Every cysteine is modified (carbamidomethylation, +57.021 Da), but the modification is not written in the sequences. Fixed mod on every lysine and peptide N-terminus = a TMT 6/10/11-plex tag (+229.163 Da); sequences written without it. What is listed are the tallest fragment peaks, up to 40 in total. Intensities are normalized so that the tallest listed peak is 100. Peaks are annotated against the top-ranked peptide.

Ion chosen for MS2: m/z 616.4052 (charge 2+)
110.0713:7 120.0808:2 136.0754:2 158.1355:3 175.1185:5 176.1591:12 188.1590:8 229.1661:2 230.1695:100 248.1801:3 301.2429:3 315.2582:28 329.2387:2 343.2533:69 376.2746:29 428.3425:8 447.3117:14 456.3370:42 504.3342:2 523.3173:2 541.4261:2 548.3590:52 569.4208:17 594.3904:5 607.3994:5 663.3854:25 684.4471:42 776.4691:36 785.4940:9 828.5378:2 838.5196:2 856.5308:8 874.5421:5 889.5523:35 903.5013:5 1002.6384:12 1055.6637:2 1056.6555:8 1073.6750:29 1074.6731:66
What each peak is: 376.2746 -> y1 +K, 447.3117 -> y2 +A, 548.3590 -> y3 +T, 663.3854 -> y4 +D, 776.4691 -> y5 +L, 889.5523 -> y6 +I, 343.2533 -> b1 +L, 456.3370 -> b2 +I, 569.4208 -> b3 +L, 684.4471 -> b4 +D, 785.4940 -> b5 +T, 856.5308 -> b6 +A, 838.5196 -> b6-H2O, 315.2582 -> a1, 428.3425 -> a2, 541.4261 -> a3, 828.5378 -> a6, 607.3994 -> parent-H2O++, 230.1695 -> tag ion
Top candidate: LILDTAK
Conf.: firm
Other candidates: none in contention
Formula: C51[13C]8H104N10[15N]2O15
Monoisotopic mass: 1230.7953 Da
Precursor mass error: +0.4 ppm
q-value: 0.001
From protein: Uncharacterized protein (NEMVEDRAFT_v1g203270, A7RWN6)
Position in protein: 338-344
Order not fixed by the main ion series: none

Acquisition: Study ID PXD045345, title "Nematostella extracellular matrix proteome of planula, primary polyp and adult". The analysed material came from Nematostella vectensis. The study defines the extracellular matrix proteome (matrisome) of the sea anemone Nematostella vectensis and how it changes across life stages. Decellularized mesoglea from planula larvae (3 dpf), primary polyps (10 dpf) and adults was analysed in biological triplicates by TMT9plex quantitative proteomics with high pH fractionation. The sample: material: decellularized mesoglea (extracellular matrix). Proteins were cut into peptides with trypsin. Note that the instrument was Q Exactive.